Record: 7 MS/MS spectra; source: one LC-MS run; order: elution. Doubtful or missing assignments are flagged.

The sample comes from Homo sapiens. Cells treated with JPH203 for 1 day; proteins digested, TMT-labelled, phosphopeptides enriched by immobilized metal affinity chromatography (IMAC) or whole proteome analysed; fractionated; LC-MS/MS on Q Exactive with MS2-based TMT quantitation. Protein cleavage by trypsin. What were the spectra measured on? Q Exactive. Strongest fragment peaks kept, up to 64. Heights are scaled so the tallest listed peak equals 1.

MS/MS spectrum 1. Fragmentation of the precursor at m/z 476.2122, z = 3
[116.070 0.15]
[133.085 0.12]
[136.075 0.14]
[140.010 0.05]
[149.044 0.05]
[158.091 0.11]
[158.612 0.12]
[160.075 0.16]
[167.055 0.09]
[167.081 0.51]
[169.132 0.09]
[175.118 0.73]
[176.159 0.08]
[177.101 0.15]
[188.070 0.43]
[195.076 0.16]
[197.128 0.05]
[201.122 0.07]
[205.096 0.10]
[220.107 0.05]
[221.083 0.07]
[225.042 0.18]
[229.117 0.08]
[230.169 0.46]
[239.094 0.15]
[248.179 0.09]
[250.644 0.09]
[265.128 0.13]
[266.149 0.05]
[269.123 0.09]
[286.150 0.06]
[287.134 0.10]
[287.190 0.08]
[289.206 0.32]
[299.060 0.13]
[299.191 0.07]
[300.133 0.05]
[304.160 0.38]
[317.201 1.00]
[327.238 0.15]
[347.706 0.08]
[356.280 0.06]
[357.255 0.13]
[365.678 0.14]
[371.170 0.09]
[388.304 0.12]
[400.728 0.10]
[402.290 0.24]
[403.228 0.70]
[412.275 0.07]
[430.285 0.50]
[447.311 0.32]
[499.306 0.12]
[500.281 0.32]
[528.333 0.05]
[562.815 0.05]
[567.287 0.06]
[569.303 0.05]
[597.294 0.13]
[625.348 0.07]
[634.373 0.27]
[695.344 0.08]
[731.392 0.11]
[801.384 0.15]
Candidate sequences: {"[+229.1629]-SLS[+79.9663]YS[+79.9663]PVER": "likely, 70%", "[+229.1629]-SLSY[+79.9663]S[+79.9663]PVER": "long shot, 20%", "[+229.1629]-SLS[+79.9663]Y[+79.9663]SPVER": "long shot, 5%"}
The doubt is over which residue is modified.
Explained peaks (top candidate): 136.075 imm Y | 158.091 y1-NH3 | 169.132 int. PV-CO | 175.118 y1 | 197.128 int. PV | 201.122 int. VE-CO | 229.117 int. VE | 230.169 intact tag | 250.644 y4²⁺ | 286.150 y2-H2O | 287.134 y2-NH3 | 289.206 a1 | 304.160 y2 | 317.201 b1 | 402.290 a2 | 403.228 y3 | 412.275 b2-H2O | 430.285 b2 | 499.306 b3-H3PO4 | 500.281 y4 | 569.303 y5-H3PO4

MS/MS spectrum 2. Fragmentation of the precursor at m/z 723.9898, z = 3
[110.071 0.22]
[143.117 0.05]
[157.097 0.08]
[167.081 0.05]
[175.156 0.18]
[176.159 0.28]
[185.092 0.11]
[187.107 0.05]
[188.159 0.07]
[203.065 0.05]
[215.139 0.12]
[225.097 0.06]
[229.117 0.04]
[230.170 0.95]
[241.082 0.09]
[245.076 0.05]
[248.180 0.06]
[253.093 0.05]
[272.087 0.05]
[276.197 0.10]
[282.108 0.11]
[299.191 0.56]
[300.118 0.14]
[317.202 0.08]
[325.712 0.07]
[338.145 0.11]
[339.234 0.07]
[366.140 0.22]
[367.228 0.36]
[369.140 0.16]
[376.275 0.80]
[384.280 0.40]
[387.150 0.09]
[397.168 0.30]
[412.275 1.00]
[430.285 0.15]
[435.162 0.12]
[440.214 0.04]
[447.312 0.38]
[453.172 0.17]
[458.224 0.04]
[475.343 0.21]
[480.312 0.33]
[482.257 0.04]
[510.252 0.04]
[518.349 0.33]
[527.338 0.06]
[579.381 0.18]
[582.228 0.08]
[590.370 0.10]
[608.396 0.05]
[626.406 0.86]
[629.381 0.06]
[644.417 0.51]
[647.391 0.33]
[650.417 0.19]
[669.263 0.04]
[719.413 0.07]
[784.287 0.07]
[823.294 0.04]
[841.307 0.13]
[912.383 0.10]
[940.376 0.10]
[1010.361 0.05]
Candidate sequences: {"[+42.0106]-ADHSFS[+79.9663]DGVPSDSVEAAK[+229.1629]": "likely, 70%", "[+42.0106]-ADHS[+79.9663]FSDGVPSDSVEAAK[+229.1629]": "long shot, 10%", "[+42.0106]-ADHSFSDGVPSDS[+79.9663]VEAAK[+229.1629]": "long shot, 10%", "[+42.0106]-ADHSFSDGVPS[+79.9663]DSVEAAK[+229.1629]": "long shot, 5%"}
The doubt is over which residue is modified.
Explained peaks (top candidate): 110.071 imm H | 230.170 intact tag | 282.108 int. PSD-H2O | 300.118 int. PSD | 338.145 a3 | 366.140 b3 | 376.275 y1 | 387.150 int. PSDS | 430.285 y2-NH3 | 435.162 b4-H2O | 447.312 y2 | 453.172 b4 | 518.349 y3 | 582.228 b5-H2O | 629.381 y4-H2O | 647.391 y4 | 669.263 b6-H3PO4 | 784.287 b7-H3PO4 | 841.307 b8-H3PO4 | 940.376 b9-H3PO4

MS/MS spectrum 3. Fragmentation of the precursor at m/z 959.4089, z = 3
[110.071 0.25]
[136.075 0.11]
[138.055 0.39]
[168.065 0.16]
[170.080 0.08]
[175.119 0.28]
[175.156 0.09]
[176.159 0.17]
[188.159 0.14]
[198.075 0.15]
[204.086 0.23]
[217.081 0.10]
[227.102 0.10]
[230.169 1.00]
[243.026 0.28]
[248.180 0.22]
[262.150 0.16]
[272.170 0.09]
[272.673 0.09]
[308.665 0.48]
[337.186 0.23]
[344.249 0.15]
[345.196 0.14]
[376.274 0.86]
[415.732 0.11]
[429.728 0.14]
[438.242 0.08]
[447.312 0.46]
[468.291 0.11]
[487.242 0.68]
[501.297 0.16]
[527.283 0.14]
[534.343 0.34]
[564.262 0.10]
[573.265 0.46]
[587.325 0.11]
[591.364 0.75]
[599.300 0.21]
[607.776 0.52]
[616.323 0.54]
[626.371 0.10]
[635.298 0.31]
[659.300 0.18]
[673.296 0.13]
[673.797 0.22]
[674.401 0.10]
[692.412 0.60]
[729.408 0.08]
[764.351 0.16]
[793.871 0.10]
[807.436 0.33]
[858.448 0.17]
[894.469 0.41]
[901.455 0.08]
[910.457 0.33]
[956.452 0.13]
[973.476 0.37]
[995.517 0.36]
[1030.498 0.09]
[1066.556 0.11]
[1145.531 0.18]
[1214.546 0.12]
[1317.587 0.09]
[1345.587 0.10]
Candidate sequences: {"[+229.1629]-RDDIEDGDS[+79.9663]MIS[+79.9663]SATSDTGSAK[+229.1629]": "toss-up, 50%", "[+229.1629]-RDDIEDGDS[+79.9663]MISS[+79.9663]ATSDTGSAK[+229.1629]": "toss-up, 40%"}
The doubt is over which residue is modified.
Explained peaks (top candidate): 217.081 int. DT | 230.169 intact tag | 308.665 b3²⁺ | 376.274 y1 | 429.728 b5²⁺ | 447.312 y2 | 487.242 b6²⁺ | 501.297 b2 | 534.343 y3 | 564.262 b8-H2O²⁺ | 573.265 b8²⁺ | 591.364 y4 | 599.300 b3-NH3 | 607.776 b9-H3PO4²⁺ | 616.323 b3 | 673.296 b10-H3PO4²⁺ | 674.401 y5-H2O | 692.412 y5 | 729.408 b4 | 807.436 y6 | 858.448 b5 | 894.469 y7 | 956.452 b6-NH3 | 973.476 b6 | 995.517 y8 | 1030.498 b7 | 1066.556 y9 | 1145.531 b8 | 1214.546 b9-H3PO4 | 1345.587 b10-H3PO4

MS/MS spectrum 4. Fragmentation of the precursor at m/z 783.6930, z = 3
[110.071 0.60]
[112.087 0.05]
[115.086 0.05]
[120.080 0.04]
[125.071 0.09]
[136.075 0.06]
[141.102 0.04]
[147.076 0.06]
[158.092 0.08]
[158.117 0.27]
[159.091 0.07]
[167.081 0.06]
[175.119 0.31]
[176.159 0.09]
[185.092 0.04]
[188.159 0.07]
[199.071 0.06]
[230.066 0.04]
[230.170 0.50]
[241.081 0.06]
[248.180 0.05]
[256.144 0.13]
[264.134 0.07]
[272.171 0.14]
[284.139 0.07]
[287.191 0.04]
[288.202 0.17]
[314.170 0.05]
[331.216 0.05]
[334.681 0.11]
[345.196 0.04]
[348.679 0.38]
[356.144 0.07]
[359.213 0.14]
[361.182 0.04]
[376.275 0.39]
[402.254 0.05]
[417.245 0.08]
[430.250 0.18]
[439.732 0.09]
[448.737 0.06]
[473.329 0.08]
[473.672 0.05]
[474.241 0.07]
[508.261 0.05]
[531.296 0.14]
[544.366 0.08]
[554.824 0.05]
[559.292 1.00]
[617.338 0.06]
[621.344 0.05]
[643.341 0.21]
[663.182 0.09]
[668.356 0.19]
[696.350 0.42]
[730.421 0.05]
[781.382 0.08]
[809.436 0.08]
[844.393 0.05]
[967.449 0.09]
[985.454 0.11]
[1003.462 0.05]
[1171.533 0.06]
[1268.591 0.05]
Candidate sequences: {"[+229.1629]-EAEHLSSPWGESS[+79.9663]PEELR": "likely, 65%", "[+229.1629]-EAEHLSSPWGES[+79.9663]SPEELR": "long shot, 15%", "[+229.1629]-EAEHLSS[+79.9663]PWGESSPEELR": "long shot, 10%"}
The doubt is over which residue is modified.
Explained peaks (top candidate): 110.071 imm H | 112.087 imm R-NH3 | 158.092 y1-NH3 | 159.091 imm W | 167.081 int. SP-H2O | 175.119 y1 | 185.092 int. SP | 230.170 intact tag | 256.144 int. PW-CO | 284.139 int. PW | 288.202 y2 | 331.216 a1 | 348.679 b4²⁺ | 356.144 int. PEE | 359.213 b1 | 402.254 a2 | 417.245 y3 | 430.250 b2 | 439.732 b6-H2O²⁺ | 448.737 b6²⁺ | 531.296 a3 | 559.292 b3 | 643.341 y5 | 668.356 a4 | 696.350 b4 | 809.436 b5 | 985.454 y9-H3PO4 | 1171.533 y10-H3PO4 | 1268.591 y11-H3PO4

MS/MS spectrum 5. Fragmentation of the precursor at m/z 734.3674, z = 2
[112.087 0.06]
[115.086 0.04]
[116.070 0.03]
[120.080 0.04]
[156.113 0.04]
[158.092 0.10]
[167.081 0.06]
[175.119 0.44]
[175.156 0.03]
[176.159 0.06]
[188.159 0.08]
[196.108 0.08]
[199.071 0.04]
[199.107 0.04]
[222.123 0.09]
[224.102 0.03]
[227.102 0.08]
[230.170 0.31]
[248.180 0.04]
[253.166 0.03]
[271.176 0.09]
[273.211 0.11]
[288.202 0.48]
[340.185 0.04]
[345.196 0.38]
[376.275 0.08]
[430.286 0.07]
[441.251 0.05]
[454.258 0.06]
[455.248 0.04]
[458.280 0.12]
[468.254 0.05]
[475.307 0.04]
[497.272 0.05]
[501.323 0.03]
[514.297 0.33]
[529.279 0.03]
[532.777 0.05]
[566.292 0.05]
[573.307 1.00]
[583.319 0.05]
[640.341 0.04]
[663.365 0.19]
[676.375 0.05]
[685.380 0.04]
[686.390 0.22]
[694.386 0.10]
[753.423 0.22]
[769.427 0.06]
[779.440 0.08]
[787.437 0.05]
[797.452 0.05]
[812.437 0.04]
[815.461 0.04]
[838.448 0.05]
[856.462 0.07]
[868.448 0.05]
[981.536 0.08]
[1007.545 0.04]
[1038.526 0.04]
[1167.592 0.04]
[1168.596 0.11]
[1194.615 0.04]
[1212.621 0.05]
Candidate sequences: {"[+229.1629]-DLDITS[+79.9663]PELR": "near certain, 99%"}
Precursor mass error: -1.2 ppm; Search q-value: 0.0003
Explained peaks: 112.087 imm R-NH3 | 158.092 y1-NH3 | 175.119 y1 | 199.107 int. PE-CO | 227.102 int. PE | 230.170 intact tag | 271.176 y2-NH3 | 288.202 y2 | 340.185 int. PEL | 345.196 b1 | 430.286 a2 | 458.280 b2 | 497.272 y4-NH3 | 514.297 y4 | 573.307 b3 | 583.319 y5-H3PO4 | 685.380 p-H3PO4²⁺ | 686.390 b4 | 769.427 b5-H2O | 787.437 b5 | 797.452 y7-H3PO4 | 856.462 b6-H3PO4

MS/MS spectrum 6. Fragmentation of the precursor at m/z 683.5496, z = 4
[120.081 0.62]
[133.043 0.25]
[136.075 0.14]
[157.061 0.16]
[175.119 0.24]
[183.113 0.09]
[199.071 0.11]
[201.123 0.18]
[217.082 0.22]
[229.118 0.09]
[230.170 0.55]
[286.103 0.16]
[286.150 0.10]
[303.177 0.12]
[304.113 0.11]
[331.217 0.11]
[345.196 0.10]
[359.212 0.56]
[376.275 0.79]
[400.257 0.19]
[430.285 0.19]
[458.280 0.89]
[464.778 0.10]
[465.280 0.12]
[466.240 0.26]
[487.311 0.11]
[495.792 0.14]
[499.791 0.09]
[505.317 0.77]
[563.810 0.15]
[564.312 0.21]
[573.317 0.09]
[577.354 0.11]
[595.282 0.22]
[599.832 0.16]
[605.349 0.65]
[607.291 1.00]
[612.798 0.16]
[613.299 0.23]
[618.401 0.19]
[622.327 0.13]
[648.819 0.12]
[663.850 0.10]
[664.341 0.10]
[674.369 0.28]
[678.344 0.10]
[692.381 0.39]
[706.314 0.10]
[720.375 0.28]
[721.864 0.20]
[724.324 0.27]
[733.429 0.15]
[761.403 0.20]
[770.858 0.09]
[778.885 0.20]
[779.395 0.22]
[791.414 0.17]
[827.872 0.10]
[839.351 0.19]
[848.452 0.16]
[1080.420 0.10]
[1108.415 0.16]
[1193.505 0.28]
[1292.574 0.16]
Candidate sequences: {"[+229.1629]-EVFSSC[+57.0215]SSEVVLS[+79.9663]GDDEEYQR": "very likely, 95%"}
Precursor mass error: +4.5 ppm; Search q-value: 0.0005
Explained peaks: 120.081 imm F | 133.043 imm C(cam) | 136.075 imm Y | 175.119 y1 | 199.071 int. SE-H2O | 201.123 int. EV-CO | 217.082 int. SE | 229.118 int. EV | 230.170 intact tag | 286.103 int. SSE-H2O | 286.150 y2-NH3 | 303.177 y2 | 304.113 int. SSE | 331.217 a1 | 359.212 b1 | 430.285 a2 | 458.280 b2 | 466.240 y3 | 577.354 a3 | 595.282 y4 | 605.349 b3 | 674.369 b4-H2O | 692.381 b4 | 706.314 y5-H2O | 724.324 y5 | 761.403 b5-H2O | 839.351 y6 | 1080.420 y9-H3PO4 | 1193.505 y10-H3PO4 | 1292.574 y11-H3PO4

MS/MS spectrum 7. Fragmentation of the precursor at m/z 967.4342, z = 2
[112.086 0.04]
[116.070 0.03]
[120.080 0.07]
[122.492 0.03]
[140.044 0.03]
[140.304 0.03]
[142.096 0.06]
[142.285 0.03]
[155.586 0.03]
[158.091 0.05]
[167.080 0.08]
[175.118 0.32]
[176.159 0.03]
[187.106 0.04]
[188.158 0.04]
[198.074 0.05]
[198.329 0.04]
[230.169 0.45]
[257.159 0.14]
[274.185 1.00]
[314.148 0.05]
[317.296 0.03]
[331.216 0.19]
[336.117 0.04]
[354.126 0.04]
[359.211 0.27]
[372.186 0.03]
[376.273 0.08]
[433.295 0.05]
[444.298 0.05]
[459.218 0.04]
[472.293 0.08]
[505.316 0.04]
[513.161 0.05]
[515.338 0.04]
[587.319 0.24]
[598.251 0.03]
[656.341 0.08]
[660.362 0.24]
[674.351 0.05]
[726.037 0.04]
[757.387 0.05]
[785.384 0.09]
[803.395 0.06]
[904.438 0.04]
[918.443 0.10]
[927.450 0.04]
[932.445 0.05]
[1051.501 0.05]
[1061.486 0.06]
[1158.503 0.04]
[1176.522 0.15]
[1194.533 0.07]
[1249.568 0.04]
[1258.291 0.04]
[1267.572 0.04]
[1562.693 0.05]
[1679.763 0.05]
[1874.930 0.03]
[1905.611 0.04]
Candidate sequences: {"[+229.1629]-ELDS[+79.9663]EFEDLASDVR": "near certain, 99%"}
Precursor mass error: -0.9 ppm
Explained peaks: 112.086 imm R-NH3 | 120.080 imm F | 158.091 y1-NH3 | 175.118 y1 | 230.169 intact tag | 257.159 y2-NH3 | 274.185 y2 | 331.216 a1 | 359.211 b1 | 372.186 y3-NH3 | 444.298 a2 | 459.218 y4-NH3 | 472.293 b2 | 587.319 b3 | 656.341 b4-H3PO4 | 660.362 y6 | 785.384 b5-H3PO4 | 904.438 y8 | 918.443 p-H3PO4²⁺ | 932.445 b6-H3PO4 | 1051.501 y9 | 1061.486 b7-H3PO4 | 1176.522 b8-H3PO4 | 1249.568 y11-H3PO4 | 1562.693 b12-H3PO4